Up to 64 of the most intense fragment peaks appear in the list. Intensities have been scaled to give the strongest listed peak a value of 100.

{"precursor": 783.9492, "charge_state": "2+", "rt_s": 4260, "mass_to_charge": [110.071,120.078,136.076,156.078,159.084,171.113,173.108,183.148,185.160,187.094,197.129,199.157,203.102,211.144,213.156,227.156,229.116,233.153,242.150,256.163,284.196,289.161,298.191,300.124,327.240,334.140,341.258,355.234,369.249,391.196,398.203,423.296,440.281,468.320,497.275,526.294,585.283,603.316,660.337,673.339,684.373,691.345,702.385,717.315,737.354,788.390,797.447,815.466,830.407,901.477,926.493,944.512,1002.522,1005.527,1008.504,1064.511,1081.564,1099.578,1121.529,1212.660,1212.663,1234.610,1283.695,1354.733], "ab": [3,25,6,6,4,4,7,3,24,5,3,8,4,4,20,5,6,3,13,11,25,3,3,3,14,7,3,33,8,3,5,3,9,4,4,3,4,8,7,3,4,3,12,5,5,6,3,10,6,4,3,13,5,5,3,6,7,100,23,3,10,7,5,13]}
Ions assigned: 1099.578 y9, 355.234 b4, 284.196 b3, 213.156 b2, 327.240 a4, 242.150 internal IQ, 1354.733 y12, 702.385 internal PTIQYV, 256.163 internal AAL, 1212.663 y10, 603.316 internal PTIQY, 660.337 y5, 1081.564 y9-H2O, 136.076 imm. Y, 156.078 y1, 788.390 y6, 1283.695 y11, 398.203 y3, 1002.522 y8, 468.320 b5, 211.144 internal LP, 497.275 y4, 901.477 y7, 171.113 internal VA, 110.071 imm. H, 391.196 internal QYV, 183.148 internal LP-CO
Best candidate: IVAALPTIQYVLEH
Confidence: 0.99
Monoisotopic mass: 1565.8817 Da | Cleavages seen: 11 of 13 | Precursor neutral mass: 1565.884 Da | Peptide ends: one end was not made by the enzyme | Residues whose order the peaks leave open: I1-V2, L12-E13

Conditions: Protein cleavage by trypsin.